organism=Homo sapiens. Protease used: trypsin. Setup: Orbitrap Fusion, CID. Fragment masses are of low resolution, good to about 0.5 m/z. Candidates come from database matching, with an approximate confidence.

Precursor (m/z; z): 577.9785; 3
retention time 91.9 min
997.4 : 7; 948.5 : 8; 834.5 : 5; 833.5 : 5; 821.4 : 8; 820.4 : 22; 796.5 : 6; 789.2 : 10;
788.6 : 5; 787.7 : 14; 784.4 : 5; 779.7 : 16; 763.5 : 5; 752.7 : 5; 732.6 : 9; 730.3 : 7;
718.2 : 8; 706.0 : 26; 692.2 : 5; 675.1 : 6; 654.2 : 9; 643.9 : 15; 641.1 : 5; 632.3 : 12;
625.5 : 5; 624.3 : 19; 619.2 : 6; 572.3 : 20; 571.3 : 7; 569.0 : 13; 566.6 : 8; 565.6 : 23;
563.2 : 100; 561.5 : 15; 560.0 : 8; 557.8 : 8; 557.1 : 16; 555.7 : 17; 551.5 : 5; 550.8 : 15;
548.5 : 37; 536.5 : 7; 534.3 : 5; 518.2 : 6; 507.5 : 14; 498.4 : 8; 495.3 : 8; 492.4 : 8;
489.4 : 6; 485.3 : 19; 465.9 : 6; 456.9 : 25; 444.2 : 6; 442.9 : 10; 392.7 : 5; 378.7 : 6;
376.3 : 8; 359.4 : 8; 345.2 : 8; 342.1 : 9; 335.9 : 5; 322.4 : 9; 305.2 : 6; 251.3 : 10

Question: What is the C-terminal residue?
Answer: R (arginine).

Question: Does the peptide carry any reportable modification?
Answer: Yep: a TMT 6/10/11-plex tag on the N-terminus.

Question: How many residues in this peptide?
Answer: It has 12 residues.

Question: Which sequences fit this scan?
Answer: (tmt)-RDAVLQGMFYFR, probability 0.99

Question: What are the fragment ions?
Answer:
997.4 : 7 [?]; 948.5 : 8 [y7+]; 834.5 : 5 [?]; 833.5 : 5 [?]; 821.4 : 8 [y6+ isotope]; 820.4 : 22 [y6+]; 796.5 : 6 [?]; 789.2 : 10 [?];
788.6 : 5 [?]; 787.7 : 14 [?]; 784.4 : 5 [b5+]; 779.7 : 16 [b11++]; 763.5 : 5 [?]; 752.7 : 5 [?]; 732.6 : 9 [?]; 730.3 : 7 [?];
718.2 : 8 [?]; 706.0 : 26 [b10++]; 692.2 : 5 [?]; 675.1 : 6 [?]; 654.2 : 9 [?]; 643.9 : 15 [?]; 641.1 : 5 [?]; 632.3 : 12 [y4+];
625.5 : 5 [?]; 624.3 : 19 [b9++]; 619.2 : 6 [?]; 572.3 : 20 [b3+]; 571.3 : 7 [?]; 569.0 : 13 [?]; 566.6 : 8 [?]; 565.6 : 23 [?];
563.2 : 100 [?]; 561.5 : 15 [?]; 560.0 : 8 [?]; 557.8 : 8 [?]; 557.1 : 16 [?]; 555.7 : 17 [?]; 551.5 : 5 [?]; 550.8 : 15 [b8++];
548.5 : 37 [?]; 536.5 : 7 [?]; 534.3 : 5 [?]; 518.2 : 6 [?]; 507.5 : 14 [?]; 498.4 : 8 [?]; 495.3 : 8 [?]; 492.4 : 8 [?];
489.4 : 6 [?]; 485.3 : 19 [y3+ or b7++]; 465.9 : 6 [?]; 456.9 : 25 [b6++]; 444.2 : 6 [?]; 442.9 : 10 [?]; 392.7 : 5 [b5++]; 378.7 : 6 [?];
376.3 : 8 [?]; 359.4 : 8 [?]; 345.2 : 8 [?]; 342.1 : 9 [?]; 335.9 : 5 [?]; 322.4 : 9 [?]; 305.2 : 6 [y2-NH3+]; 251.3 : 10 [b2++]